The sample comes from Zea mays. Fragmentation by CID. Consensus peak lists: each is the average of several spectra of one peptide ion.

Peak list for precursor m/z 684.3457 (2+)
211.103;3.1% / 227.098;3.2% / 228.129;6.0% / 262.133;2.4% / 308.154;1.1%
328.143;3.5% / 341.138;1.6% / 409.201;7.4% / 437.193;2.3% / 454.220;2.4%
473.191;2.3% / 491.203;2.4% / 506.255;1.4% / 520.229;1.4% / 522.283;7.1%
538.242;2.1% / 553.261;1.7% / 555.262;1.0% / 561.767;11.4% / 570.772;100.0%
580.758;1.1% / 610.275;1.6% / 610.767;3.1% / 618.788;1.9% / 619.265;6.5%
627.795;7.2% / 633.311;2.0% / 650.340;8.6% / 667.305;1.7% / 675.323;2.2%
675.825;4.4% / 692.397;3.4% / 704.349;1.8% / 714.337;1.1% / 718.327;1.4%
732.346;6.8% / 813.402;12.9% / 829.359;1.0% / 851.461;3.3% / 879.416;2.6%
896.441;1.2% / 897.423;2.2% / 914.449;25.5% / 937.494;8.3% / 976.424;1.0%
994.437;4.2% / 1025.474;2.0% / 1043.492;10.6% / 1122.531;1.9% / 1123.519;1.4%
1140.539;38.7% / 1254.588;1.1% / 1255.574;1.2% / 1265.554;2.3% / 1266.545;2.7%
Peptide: LNPETYQLFDK
Chance of being right: 99%
Molecular formula: C63H94N14O20
Share of listed intensity explained: 87%
Bond coverage: 9 of 10
Order not shown by the fragments: D10-K11
Explained peaks: 211.103 is b2-NH3, 227.098 is internal PE, 228.129 is b2, 262.133 is y2, 308.154 is b3-NH3, 328.143 is internal PET, 341.138 is internal NPE, 409.201 is y3, 437.193 is b4-NH3, 454.220 is b4, 491.203 is internal PETY, 506.255 is internal TYQL, 522.283 is y4, 538.242 is b5-NH3, 555.262 is b5, 561.767 is y9-H2O++, 570.772 is y9++, 618.788 is y10-H2O++, 619.265 is internal PETYQ, 627.795 is y10++, 633.311 is y5-NH3, 650.340 is y5, 675.323 is parent-H2O++, 675.825 is parent-NH3++, 718.327 is b6, 732.346 is internal PETYQL, 813.402 is y6, 829.359 is b7-NH3, 896.441 is y7-H2O, 897.423 is y7-NH3, 914.449 is y7, 1025.474 is y8-H2O, 1043.492 is y8, 1122.531 is y9-H2O, 1123.519 is y9-NH3, 1140.539 is y9, 1254.588 is y10, 1255.574 is y10 13C